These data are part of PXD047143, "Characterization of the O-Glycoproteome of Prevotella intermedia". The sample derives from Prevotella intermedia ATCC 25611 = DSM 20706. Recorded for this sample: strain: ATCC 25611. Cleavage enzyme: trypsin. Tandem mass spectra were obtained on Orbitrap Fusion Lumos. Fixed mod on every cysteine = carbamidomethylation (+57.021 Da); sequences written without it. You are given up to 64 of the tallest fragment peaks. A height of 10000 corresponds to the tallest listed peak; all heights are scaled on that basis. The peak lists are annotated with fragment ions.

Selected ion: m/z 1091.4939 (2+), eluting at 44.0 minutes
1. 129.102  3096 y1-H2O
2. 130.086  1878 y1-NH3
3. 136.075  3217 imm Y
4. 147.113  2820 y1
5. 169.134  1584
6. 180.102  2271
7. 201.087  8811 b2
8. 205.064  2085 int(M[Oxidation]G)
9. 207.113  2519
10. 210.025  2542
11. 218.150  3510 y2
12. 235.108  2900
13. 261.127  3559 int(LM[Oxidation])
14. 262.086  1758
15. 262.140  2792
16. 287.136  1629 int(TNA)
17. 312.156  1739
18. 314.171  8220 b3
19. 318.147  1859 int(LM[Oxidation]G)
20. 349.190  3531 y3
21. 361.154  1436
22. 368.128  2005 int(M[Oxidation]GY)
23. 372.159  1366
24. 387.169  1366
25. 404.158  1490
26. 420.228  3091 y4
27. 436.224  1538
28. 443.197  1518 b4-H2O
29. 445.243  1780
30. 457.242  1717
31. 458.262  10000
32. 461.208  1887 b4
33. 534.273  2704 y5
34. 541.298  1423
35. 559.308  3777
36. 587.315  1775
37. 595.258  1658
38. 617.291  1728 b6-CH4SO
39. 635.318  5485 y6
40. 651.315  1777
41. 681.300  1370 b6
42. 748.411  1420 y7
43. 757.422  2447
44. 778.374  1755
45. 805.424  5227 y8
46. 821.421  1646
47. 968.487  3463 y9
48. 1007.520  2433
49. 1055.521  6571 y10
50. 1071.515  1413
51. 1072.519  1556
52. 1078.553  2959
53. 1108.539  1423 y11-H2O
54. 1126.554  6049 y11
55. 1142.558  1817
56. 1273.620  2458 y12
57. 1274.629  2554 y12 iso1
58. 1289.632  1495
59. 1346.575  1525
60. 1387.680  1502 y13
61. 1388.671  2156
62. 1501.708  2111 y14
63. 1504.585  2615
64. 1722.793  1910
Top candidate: AELM[Oxidation]GYNNFASYGLTNAMAK, strong
Theoretical neutral mass: 2180.9871 Da
Matched intensity: 56%
Precursor neutral mass: 2180.973 Da
Order not fixed by the main ion series: A1-E2, G5-Y6